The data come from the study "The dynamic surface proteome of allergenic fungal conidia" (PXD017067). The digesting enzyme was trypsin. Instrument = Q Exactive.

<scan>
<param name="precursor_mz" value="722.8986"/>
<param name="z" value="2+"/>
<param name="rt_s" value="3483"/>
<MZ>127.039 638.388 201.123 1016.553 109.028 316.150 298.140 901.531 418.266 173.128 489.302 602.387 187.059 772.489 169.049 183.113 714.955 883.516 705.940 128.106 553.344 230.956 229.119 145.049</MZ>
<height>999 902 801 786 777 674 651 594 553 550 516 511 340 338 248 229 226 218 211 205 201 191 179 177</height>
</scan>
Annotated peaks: 201.123 b2 | 1016.553 y10 | 316.150 b3 | 298.140 b3-H2O | 901.531 y9 | 418.266 y4 | 173.128 a2 | 489.302 y5 | 602.387 y6 | 772.489 y8 | 183.113 b2-H2O | 883.516 y9-H2O | 229.119 int DI
Assignment: VTDIDEGILAGTLK
Confidence: 99%
Modified residues: none
Monoisotopic mass: 1443.7821 Da
Precursor mass error: +0.4 ppm
Bond coverage: 8 of 13
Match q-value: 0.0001
Source protein: Class I hydrophobin 1 (rodA, P41746)
Specificity: one end was not made by the enzyme
Residues the ladder does not order: V1-T2, G7-I8, G11-K14